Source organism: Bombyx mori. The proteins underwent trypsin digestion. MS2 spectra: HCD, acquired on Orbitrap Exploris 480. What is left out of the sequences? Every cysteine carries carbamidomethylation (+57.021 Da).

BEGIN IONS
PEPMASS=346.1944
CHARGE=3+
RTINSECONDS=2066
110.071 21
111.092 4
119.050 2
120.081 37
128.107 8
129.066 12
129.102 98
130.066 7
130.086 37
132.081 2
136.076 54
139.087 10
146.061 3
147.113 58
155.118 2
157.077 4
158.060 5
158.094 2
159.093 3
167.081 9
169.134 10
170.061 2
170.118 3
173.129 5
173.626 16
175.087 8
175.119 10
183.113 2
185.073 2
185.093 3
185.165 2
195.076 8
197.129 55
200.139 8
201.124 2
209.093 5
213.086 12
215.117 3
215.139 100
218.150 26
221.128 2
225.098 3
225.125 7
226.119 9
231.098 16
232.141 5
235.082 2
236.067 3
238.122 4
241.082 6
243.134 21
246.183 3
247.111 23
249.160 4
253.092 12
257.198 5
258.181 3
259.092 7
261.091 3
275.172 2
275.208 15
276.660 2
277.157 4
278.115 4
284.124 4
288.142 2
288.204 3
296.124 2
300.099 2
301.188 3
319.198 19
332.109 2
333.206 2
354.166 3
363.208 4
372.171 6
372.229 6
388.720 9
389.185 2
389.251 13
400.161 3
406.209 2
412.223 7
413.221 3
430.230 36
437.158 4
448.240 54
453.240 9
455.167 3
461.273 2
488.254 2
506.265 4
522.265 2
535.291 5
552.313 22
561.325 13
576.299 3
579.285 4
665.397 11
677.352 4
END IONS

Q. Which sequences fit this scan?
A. LEELYNKK
Probability: 0.99

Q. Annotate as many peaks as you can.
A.
mz,ion
129.102,y1-18
130.086,y1-17
136.076,Imm-Y
147.113,y1
215.139,a2
225.125,b2-18
243.134,b2
257.198,y2-18
258.181,y2-17
275.208,y2
276.660,y4^2+
333.206,y5^2+
354.166,b3-18
388.720,y6-18^2+
389.251,y3
406.209,internal-YNK
453.240,y7-18^2+
535.291,y4-17
552.313,y4
665.397,y5